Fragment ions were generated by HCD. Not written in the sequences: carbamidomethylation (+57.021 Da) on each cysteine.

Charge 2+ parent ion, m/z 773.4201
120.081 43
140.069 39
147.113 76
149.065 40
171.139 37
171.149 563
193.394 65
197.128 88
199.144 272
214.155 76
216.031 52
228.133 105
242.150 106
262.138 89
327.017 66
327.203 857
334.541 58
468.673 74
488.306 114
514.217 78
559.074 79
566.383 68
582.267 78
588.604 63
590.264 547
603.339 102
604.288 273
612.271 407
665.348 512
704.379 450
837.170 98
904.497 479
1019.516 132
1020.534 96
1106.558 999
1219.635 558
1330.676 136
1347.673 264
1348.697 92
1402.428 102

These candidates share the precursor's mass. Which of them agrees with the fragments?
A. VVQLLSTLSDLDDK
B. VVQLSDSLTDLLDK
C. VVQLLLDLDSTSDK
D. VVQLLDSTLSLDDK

B, namely VVQLSDSLTDLLDK.

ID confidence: firm
Matched peaks:
mz,ion
147.113,y1
171.149,a2
199.144,b2
214.155,internal QL-28
228.133,internal VQ
242.150,internal QL
262.138,y2
327.203,b3
488.306,y4
603.339,y5
665.348,y12-18(2+)
704.379,y6
904.497,y8
1019.516,y9
1106.558,y10
1219.635,y11
1330.676,y12-17